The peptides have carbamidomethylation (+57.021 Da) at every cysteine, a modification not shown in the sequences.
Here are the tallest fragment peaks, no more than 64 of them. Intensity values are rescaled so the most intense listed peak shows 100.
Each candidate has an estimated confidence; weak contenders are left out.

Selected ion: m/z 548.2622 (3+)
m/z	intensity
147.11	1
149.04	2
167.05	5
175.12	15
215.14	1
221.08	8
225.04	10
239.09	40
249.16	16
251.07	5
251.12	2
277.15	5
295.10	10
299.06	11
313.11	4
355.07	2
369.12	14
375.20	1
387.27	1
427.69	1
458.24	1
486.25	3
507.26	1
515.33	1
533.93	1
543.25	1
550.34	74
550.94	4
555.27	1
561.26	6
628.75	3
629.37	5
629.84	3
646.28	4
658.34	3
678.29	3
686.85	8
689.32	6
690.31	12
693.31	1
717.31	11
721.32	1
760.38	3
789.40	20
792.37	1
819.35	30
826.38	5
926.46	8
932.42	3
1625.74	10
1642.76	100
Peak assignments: 1642.76 -> prec; 789.40 -> y6; 175.12 -> y1; 717.31 -> b6; 926.46 -> y7; 689.32 -> a6; 629.37 -> y5; 646.28 -> b5; 678.29 -> b11++; 486.25 -> b4; 628.75 -> b10++; 693.31 -> y11++; 515.33 -> y4; 387.27 -> y3; 427.69 -> b7++
Ranking:
1) RTPMCAHCNQVIR (0.99)
Elemental formula: C65H111N25O19S3; Explained intensity: 37%; Cleavages seen: 10 of 12; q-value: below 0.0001; Observed mass: 1641.765 Da; Order taken from the database: R1-T2, P3-M4

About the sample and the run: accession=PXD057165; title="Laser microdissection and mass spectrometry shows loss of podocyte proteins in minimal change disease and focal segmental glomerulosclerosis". Species of origin: Homo sapiens. Conditions of this sample: material: kidney glomeruli (laser-microdissected, FFPE biopsy); clinical group: membranous nephropathy. Digestion: trypsin. The spectra were recorded on Q Exactive.